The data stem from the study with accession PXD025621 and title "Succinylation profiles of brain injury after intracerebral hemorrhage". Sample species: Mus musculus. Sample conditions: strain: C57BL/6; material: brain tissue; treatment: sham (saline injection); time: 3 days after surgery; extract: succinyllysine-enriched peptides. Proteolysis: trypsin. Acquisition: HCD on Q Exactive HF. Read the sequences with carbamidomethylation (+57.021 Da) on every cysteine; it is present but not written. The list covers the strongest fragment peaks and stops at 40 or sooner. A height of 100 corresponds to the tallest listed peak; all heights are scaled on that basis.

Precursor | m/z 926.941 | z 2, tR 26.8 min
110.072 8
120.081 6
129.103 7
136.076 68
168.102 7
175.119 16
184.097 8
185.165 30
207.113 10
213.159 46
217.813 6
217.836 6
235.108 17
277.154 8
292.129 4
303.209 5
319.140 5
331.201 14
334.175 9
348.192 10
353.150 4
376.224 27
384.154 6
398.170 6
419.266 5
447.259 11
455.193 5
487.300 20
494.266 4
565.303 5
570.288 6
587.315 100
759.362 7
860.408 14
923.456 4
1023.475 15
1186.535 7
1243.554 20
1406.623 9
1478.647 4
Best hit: VLYAYGYYTGDPSK[+100.0160]R [near certain, 99%]
Modified residues: succinylation on K14; Chemical formula: C86H121N19O27; Calculated monoisotopic mass: 1851.8679 Da; Backbone bonds with an ion: 10 of 14; From protein: Glutathione S-transferase 3, mitochondrial (Mgst3, Q9CPU4); Protein's organism: Mus musculus; Residues whose order the peaks leave open: V1-L2, G10-D11, P12-K14
Fragment matches: y1 175.119, y4 587.315, y6 759.362, y7 860.408, y8 1023.475, y9 1186.535, y10 1243.554, y11 1406.623, b2 213.159, b3 376.224, b4 447.259, y4-NH3 570.288, a2 185.165, a4 419.266, YA-CO internal 207.113, YA internal 235.108, LY internal 277.154, AYG internal 292.129, LYA internal 348.192, YGY internal 384.154, YAY internal 398.170, YAYG internal 455.193, imm(Y) 136.076